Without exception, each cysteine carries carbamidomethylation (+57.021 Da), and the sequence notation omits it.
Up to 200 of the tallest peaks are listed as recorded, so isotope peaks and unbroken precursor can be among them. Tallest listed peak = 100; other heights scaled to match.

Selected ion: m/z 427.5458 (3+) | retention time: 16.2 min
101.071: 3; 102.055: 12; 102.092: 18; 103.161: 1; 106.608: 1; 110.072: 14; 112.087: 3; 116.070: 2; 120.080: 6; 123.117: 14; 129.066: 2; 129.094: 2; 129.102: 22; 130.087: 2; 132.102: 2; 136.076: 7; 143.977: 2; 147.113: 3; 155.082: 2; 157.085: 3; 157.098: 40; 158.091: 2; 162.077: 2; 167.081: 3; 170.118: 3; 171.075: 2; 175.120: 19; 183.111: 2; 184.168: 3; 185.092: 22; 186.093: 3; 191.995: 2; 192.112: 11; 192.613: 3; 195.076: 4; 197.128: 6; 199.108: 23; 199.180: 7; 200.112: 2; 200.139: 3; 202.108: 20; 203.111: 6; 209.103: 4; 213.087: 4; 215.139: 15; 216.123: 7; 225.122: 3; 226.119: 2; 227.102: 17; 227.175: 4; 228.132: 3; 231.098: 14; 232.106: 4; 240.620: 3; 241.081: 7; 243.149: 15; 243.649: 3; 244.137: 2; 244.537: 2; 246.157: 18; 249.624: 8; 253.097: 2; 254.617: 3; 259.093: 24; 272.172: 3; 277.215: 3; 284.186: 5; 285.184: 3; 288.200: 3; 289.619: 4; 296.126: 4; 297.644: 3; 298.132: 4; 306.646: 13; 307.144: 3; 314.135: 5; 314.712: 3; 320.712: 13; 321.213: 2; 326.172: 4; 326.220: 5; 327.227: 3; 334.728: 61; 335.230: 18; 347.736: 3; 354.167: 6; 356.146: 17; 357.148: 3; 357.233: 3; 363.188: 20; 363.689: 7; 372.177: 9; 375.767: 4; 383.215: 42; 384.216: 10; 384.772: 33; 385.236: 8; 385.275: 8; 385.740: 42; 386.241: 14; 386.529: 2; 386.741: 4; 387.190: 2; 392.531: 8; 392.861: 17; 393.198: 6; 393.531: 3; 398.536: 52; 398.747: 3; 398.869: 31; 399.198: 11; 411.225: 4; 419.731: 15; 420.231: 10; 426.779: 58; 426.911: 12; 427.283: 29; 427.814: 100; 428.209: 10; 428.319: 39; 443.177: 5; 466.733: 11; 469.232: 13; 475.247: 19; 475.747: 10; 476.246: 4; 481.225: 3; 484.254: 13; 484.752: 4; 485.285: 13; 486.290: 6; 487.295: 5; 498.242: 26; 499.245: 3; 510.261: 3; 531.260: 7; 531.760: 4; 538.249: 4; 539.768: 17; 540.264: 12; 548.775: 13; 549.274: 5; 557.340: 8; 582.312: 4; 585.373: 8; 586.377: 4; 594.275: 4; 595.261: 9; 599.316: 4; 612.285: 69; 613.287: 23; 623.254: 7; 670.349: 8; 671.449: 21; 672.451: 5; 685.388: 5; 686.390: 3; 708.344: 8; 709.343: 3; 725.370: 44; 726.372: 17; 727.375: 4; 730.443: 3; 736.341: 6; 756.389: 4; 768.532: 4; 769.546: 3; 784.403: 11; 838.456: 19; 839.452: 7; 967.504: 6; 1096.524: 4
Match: SPEELLNDHAR
Probability: 99%
Modified residues: none; Chemical formula: C53H85N17O20; Explained intensity: 48%; Precursor neutral mass: 1279.616 Da; Cleavage: one end was not made by the enzyme; Residues the ladder does not order: none
Annotation:
- y5, 612.285
- y10^3, 398.536
- y6, 725.370
- y3, 383.215
- a2, 157.098
- y10^3 13C, 398.869
- y4, 498.242
- internal EE, 259.093
- y5 13C, 613.287
- internal PE-28, 199.108
- b2, 185.092
- y6^2, 363.188
- y1, 175.120
- y7, 838.456
- y8-18^2, 475.247
- y2, 246.157
- y6 13C, 726.372
- internal PE, 227.102
- internal PEE, 356.146
- y9-18^2, 539.768
- y7^2, 419.731
- internal EE-28, 231.098
- H immonium, 110.072
- y5^2, 306.646
- internal PEEL, 469.232
- y9^2, 548.775
- y8^2, 484.254
- E immonium, 102.055
- y3^2, 192.112
- y3 13C, 384.216
- y8-18^2 13C, 475.747
- y7^2 13C, 420.231
- internal EEL, 372.177
- y5-17, 595.261
- y6-17, 708.344
- y4^2, 249.624
- internal LL-28, 199.180
- y7 13C, 839.452
- y6^2 13C, 363.689
- internal EE-18, 241.081
- internal EEL-18, 354.167
- y8, 967.504
- b3, 314.135
- y9^2 13C, 549.274
- b4, 443.177
- y5-18, 594.275
- y5-17^2, 298.132
- y8-18^2 13C2, 476.246
- internal HA, 209.103
- y8^2 13C, 484.752
- internal LL, 227.175
- internal PEELL, 582.312
- b3-18, 296.126
- y6 13C2, 727.375
- b5-18, 538.249
- y4 13C, 499.245
- y5-18^2, 297.644
- y4-18^2, 240.620
- y3^2 13C, 192.613
- y5^2 13C, 307.144
- y6-17 13C, 709.343
- R-17 immonium, 112.087
- b2-18, 167.081
- internal PEE 13C, 357.148
- internal PE-28 13C, 200.112
- y1-17, 158.091

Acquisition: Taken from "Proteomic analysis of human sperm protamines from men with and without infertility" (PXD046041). Derived from Homo sapiens. Sample conditions: material: sperm; extract: acid-extracted protamines, gel bands of protamine 1 and 2. Protein cleavage by trypsin. The experiment used Orbitrap Fusion Lumos as its mass spectrometer.